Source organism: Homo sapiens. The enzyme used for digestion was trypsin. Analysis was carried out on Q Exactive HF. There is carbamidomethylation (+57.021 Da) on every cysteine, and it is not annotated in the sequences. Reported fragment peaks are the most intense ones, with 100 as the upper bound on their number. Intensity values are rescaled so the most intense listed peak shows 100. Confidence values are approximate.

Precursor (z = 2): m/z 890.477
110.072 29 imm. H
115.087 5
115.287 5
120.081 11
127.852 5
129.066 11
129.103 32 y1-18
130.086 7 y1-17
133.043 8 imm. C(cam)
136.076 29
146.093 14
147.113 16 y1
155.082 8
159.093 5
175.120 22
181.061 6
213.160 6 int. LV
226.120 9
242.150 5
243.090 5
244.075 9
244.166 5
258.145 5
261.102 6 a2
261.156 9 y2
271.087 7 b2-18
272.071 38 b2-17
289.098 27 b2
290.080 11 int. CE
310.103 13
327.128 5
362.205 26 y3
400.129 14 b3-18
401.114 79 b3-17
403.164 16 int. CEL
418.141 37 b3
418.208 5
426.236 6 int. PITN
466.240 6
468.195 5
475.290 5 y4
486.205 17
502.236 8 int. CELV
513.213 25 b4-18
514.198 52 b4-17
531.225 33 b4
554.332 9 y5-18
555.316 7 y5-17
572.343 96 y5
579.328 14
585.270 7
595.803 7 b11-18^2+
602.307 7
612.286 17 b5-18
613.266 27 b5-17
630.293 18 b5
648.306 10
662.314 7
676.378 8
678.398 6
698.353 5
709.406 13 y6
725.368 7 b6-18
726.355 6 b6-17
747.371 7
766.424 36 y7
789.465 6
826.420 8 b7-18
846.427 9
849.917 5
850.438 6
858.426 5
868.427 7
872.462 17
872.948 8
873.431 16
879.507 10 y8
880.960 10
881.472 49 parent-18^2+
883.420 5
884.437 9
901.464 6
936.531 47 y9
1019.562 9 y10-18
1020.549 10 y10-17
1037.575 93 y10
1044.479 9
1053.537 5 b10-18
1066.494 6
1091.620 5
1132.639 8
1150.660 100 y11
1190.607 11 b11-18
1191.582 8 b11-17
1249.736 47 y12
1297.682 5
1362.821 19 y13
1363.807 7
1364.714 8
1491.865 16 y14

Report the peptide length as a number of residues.
Its length is 16 residues.

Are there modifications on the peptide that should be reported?
No reportable modification.

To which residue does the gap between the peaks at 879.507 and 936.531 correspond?
The observed gap, 57.024, agrees with the residue mass of glycine (G), 57.021.

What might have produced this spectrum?
QCELVITGIGHPITNK, 99%

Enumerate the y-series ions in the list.
y1, y2, y3, y4, y5, y6, y7, y8, y9, y10, y11, y12, y13 and y14.

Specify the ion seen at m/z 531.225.
The ion observed at m/z 531.225 is b4. It represents the first 4 residues (QCEL), charge 1+.

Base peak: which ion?
Peak m/z 1150.660 -> y11: the last 11 residues (ITGIGHPITNK), charge 1+.

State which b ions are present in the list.
b2, b3, b4 and b5.